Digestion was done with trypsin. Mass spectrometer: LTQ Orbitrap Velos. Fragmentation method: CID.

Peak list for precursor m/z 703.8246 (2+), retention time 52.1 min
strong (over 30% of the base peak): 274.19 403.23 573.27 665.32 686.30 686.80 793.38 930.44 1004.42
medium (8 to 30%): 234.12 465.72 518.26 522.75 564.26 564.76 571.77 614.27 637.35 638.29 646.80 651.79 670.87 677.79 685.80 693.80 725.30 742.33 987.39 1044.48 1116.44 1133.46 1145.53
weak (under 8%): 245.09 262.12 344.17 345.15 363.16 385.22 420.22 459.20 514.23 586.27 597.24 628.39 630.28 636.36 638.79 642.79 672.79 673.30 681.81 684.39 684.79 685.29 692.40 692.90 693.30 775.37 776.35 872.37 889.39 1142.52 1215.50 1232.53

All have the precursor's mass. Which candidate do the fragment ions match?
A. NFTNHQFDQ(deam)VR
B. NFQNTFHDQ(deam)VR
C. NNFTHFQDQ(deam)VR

A, peptide NFTNHQFDQ(deam)VR. The b and y ion matches total 20 for A, 11 for B and 12 for C.

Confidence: high, 99%
Fragment ions: a2+ = 234.12 | b2-NH3+ = 245.09 | b2+ = 262.12 | y2+ = 274.19 | b3-H2O+ = 345.15 | b3+ = 363.16 | y3-H2O+ = 385.22 | y3+ = 403.23 | b4-H2O+ = 459.20 | y7++ = 465.72 | y8-NH3++ = 514.23 | y4+ = 518.26 | y8++ = 522.75 | y9-H2O++ = 564.26 | y9-NH3++ = 564.76 | y9++ = 573.27 | b5-NH3+ = 597.24 | b5+ = 614.27 | y10-NH3++ = 638.29 | y10++ = 646.80 | y5+ = 665.32 | b6-NH3+ = 725.30 | b6+ = 742.33 | y6-H2O+ = 775.37 | y6-NH3+ = 776.35 | y6+ = 793.38 | b7-NH3+ = 872.37 | b7+ = 889.39 | y7+ = 930.44 | b8-NH3+ = 987.39 | b8+ = 1004.42 | y8+ = 1044.48 | b9-NH3+ = 1116.44 | b9+ = 1133.46 | y9+ = 1145.53 | b10-NH3+ = 1215.50 | b10+ = 1232.53